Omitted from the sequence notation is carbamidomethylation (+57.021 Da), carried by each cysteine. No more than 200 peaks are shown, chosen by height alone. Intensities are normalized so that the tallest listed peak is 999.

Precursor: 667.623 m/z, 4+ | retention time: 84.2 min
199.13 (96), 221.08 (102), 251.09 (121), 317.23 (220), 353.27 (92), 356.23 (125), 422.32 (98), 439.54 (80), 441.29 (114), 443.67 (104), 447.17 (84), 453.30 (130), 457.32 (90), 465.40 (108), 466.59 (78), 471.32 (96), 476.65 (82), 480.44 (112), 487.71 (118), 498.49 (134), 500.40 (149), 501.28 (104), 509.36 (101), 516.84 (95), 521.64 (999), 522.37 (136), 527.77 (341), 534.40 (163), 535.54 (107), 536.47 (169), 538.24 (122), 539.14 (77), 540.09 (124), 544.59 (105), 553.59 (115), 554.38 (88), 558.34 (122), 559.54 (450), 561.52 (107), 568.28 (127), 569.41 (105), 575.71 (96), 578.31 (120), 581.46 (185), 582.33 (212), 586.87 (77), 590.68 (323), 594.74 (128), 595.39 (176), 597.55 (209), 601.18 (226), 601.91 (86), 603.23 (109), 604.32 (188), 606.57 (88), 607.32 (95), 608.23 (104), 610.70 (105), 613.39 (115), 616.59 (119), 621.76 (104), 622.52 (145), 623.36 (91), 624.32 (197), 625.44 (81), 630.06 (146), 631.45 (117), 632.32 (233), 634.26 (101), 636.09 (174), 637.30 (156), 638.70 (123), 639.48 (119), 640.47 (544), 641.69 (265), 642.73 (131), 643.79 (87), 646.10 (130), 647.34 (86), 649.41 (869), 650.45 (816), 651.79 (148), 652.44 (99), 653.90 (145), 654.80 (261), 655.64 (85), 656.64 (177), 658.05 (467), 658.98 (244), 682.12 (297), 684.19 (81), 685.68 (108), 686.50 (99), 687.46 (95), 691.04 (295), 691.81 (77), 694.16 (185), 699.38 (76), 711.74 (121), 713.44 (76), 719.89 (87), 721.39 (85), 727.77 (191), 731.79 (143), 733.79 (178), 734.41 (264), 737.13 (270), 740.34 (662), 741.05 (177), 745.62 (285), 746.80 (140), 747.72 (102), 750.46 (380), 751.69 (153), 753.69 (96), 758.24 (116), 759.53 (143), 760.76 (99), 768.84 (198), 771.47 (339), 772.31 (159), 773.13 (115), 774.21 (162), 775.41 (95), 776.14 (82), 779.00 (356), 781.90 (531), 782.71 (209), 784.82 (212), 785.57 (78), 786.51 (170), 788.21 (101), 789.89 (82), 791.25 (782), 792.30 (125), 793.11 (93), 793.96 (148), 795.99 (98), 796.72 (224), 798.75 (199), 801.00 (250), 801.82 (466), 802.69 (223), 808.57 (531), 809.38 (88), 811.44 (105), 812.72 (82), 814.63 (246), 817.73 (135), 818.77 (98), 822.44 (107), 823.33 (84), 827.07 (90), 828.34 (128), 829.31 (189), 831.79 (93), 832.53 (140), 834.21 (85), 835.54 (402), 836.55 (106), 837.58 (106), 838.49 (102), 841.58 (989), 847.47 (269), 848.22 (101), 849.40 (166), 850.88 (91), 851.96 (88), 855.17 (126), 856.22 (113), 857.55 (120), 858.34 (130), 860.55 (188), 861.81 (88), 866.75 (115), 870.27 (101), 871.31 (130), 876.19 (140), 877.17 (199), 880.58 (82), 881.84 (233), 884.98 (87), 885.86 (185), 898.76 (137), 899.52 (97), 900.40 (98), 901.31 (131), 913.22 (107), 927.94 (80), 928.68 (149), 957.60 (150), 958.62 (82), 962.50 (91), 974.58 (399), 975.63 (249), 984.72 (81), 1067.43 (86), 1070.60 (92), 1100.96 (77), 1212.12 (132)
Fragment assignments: y3 +AVK 317.23, y6 +NTV 631.45, y8 +DN 860.55, y9 +N 974.58, y15(2+) 801.82, b12(2+) 640.47, b13(2+) +T 691.04, b14(2+) +V 740.34, b15(2+) +T 791.25, b15(3+) 527.77, b24(3+) 841.58, b7-18 750.46, y9+i 975.63
Call: VGKKLLEIPSDVTVTLNDNNTVAVK 99%
Mods: none
Calculated mass: 2666.4854 Da
Share of listed intensity explained: 16%
Backbone bonds with an ion: 10 of 24
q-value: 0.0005
From protein: Large ribosomal subunit protein uL6 (rplF, P46898)
Taxon: Bacillus subtilis
Stretches of unproven order: V1-S10, D11-V12, D18-N19, N20-V22, A23-V24

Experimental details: Sample: Bacillus subtilis subsp. subtilis str. 168. Sample details: strain: 168 trp+; material: cells (intracellular proteins); extract: Arg-C digest; method: LTQ Orbitrap Elite, CID. Fragmentation: CID. The fragment scans are low resolution (about ±0.5 m/z).